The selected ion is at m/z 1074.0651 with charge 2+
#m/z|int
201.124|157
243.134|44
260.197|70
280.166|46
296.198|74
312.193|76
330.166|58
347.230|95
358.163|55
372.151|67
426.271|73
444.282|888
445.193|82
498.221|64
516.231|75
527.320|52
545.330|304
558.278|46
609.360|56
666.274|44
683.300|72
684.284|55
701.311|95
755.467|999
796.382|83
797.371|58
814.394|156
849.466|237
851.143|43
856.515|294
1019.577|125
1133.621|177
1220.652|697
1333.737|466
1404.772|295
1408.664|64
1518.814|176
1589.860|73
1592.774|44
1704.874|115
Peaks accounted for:
y2+ 260.197
y3+ 347.230
y4+ 444.282
y5+ 545.330
y7+ 755.467
y8+ 856.515
y9+ 1019.577
y10+ 1133.621
y11+ 1220.652
y12+ 1333.737
y13+ 1404.772
y14+ 1518.814
y15+ 1589.860
y16+ 1704.874
b2+ 201.124
b5+ 558.278
b8+ 814.394
y4-H2O+ 426.271
y5-H2O+ 527.320
b3-H2O+ 296.198
b8-H2O+ 796.382
b8-NH3+ 797.371
LE internal 243.134
TPI internal 312.193
SLE internal 330.166
LED internal 358.163
DANA internal 372.151
SLED internal 445.193
PITPSI internal 609.360
Best hit: ISLEDANALSNYTPITPSIK [almost certain]
Chemical formula: C95H155N23O33; Calculated mass: 2146.1158 Da; Intensity explained: 88%; Bonds covered: 15 of 19; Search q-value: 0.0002; Neutral mass: 2146.116 Da; Stretches of unproven order: I1-S2, L3-E4, P14-I15, I19-K20

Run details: The sample was sourced from Saccharomyces cerevisiae. Experimental condition: material: affinity pull-down eluate. Digestion: trypsin. Measurements were performed with Orbitrap Fusion Lumos as the instrument. Multiply charged fragments may be listed at their singly charged m/z, since the data were charge-deconvoluted.